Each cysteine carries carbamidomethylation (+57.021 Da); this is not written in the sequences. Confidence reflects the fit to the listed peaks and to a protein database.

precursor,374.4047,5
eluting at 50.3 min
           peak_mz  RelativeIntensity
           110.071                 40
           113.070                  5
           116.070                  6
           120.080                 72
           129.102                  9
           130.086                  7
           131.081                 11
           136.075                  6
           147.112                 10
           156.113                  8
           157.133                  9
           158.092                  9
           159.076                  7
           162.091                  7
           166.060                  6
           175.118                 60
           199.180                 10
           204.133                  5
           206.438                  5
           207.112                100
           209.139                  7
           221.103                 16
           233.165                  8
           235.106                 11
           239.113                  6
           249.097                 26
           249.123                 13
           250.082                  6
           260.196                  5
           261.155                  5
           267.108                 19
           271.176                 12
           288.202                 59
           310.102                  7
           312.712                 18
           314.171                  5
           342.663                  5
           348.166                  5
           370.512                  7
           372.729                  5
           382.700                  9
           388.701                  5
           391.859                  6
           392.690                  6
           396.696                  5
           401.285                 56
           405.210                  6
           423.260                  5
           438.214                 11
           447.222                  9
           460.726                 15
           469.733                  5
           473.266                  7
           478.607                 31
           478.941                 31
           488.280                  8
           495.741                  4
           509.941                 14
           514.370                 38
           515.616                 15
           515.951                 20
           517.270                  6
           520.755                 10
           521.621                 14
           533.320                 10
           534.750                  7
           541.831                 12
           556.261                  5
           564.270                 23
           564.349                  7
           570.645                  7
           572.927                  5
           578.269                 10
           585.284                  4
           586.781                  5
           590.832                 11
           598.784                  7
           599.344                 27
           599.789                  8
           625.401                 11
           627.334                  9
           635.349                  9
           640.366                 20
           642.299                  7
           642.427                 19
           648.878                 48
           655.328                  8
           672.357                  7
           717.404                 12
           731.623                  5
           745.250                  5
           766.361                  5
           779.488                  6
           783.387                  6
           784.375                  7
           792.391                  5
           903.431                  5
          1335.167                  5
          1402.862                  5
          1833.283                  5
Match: ASFEHVDRFHQLILR (0.99)
Modified residues: none
Formula: C85H130N26O22
Calculated mass: 1866.9853 Da
Bonds covered: 12 of 14
Organism: Homo sapiens
Neutral mass: 1866.987 Da
Residues whose order the peaks leave open: A1-S2, R8-F9
Explained peaks: 175.118 y1+ +R, 288.202 y2+ +L, 401.285 y3+ +I, 514.370 y4+ +L, 642.427 y5+ +Q, 779.488 y6+ +H, 541.831 y8++ +RF, 599.344 y9++ +D, 648.878 y10++ +V, 717.404 y11++ +H, 478.607 y11+++, 521.621 y12+++ +E, 570.645 y13+++ +F, 159.076 b2+ +AS, 158.092 y1-NH3+, 271.176 y2-NH3+, 625.401 y5-NH3+, 533.320 y8-NH3++, 590.832 y9-NH3++, 640.366 y10-NH3++, 131.081 a2+, 207.112 internal-SF-CO, 235.106 internal-SF, 239.113 internal-EH-CO, 249.097 internal-EH-H2O, 267.108 internal-EH, 556.261 internal-DRFH, 110.071 Imm-H, 120.080 Imm-F, 478.941 y11+++ iso1

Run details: The sample derives from Homo sapiens. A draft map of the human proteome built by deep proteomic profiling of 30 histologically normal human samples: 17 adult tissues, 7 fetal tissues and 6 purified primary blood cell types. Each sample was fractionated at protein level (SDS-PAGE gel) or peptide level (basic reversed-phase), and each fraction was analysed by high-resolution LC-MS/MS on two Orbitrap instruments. Experimental condition: clinical group: histologically normal; time: adult; material: frontal cortex; extract: basic reversed-phase peptide fractionation; method: basic reversed-phase fractionation, LTQ Orbitrap Elite; fraction: 07. The peptides result from digestion with trypsin. Fragmented by HCD.